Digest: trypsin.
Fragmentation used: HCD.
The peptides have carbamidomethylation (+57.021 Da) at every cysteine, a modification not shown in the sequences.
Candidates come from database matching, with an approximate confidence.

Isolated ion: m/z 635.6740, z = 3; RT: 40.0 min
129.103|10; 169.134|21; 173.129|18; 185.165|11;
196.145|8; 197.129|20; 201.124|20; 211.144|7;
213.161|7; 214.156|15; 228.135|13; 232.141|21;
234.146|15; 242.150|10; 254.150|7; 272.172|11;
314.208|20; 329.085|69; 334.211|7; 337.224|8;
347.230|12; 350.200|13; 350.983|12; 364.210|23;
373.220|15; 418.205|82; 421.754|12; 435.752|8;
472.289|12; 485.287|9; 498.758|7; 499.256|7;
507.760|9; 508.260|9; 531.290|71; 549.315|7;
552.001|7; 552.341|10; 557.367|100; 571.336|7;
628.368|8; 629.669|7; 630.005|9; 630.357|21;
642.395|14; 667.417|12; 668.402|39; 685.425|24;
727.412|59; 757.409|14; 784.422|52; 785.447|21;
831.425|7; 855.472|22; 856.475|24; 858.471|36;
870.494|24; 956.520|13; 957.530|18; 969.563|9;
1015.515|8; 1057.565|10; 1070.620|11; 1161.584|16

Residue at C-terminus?
The residue is arginine (R).

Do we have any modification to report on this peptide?
No, nothing to report.

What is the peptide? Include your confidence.
QILPHQMTTAGPVLGEGR (0.99)

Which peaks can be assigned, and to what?
214.16: a2, 232.14: y2, 242.15: b2, 254.15: int. GPV, 337.22: b3-18, 350.20: b6-18^2, 364.21: y7^2, 418.21: y4, 531.29: y5, 571.34: b5-18, 629.67: precursor-18^3, 630.01: precursor-17^3, 630.36: y6, 727.41: y7, 831.43: b7-17, 855.47: y9, 856.48: y9 iso1, 956.52: y10, 1057.57: y11, 1161.58: b11-17

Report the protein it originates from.
F-box/WD repeat-containing protein 5 (FBXW5, Q969U6), residues 369 to 386.

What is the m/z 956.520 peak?
For m/z 956.520, the assignment is y10: the last 10 residues (TAGPVLGEGR), charge 1+.

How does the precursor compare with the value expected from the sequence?
The mass error is +3.3 ppm, as the calculated m/z is 635.6719.